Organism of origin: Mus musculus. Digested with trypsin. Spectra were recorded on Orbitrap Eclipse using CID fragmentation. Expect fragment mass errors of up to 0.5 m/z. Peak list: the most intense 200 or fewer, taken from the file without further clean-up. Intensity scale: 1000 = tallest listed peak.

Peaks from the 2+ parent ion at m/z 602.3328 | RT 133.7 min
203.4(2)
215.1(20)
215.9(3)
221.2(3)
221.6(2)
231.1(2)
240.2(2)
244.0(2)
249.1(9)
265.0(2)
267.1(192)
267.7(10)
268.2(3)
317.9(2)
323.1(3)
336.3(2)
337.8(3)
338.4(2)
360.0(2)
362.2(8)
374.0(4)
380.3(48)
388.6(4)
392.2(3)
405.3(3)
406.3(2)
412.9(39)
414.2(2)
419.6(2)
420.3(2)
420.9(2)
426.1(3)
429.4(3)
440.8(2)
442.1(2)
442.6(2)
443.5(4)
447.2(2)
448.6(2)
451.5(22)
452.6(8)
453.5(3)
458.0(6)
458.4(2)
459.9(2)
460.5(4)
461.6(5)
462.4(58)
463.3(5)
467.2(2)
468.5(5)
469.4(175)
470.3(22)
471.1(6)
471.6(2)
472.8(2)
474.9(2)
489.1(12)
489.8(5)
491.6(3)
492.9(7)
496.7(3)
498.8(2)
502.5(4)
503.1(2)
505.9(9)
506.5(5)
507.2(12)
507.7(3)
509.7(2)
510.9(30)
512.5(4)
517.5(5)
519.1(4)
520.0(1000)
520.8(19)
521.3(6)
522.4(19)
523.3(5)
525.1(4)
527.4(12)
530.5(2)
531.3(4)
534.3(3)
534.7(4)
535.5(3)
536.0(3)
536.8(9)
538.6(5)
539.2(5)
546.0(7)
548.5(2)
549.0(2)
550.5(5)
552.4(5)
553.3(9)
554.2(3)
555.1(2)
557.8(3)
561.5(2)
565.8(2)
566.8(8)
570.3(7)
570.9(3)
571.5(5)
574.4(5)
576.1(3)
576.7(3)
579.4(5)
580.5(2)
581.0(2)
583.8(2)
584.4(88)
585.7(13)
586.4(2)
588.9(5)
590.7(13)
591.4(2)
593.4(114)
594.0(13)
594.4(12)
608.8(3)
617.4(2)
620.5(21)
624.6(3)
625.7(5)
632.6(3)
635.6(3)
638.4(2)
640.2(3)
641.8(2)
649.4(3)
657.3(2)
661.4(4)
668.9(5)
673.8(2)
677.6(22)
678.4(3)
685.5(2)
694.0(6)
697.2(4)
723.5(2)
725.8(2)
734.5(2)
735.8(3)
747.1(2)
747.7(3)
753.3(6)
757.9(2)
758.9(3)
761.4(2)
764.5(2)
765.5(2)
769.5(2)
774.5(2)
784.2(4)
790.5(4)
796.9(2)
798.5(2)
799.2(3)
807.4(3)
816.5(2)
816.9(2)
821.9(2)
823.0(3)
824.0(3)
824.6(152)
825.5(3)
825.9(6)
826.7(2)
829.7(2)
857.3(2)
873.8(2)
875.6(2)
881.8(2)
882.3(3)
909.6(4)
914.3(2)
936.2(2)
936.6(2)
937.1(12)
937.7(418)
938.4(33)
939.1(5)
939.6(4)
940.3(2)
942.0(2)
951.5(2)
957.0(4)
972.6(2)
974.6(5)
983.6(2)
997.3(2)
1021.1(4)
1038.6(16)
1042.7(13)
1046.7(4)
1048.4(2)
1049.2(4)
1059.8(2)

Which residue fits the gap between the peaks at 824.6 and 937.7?
With a residue mass of 113.1, leucine or isoleucine (L/I) matches the gap of 113.1.

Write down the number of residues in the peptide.
Length: 8 residues.

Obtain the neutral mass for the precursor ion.
The calculation (m/z − 1.00728) × 2 returns 1202.651 Da.

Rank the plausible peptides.
[TMTpro]-SDLGFITF, very high, 99%

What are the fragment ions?
267.1 y2 | 380.3 y3 | 584.4 y5 | 620.5 b3 | 677.6 b4 | 824.6 b5 | 937.7 b6 | 593.4 p-H2O²⁺ | 678.4 b4 13C | 825.5 b5 13C

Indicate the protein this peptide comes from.
Signal peptidase complex subunit 3 (Spcs3, Q6ZWQ7), residues 61 to 68; number of other genes with the same peptide: 1.

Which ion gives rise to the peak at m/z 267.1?
That peak, m/z 267.1, is y2: the last 2 residues (TF), charge 1+.

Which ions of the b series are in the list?
b3, b4, b5 and b6.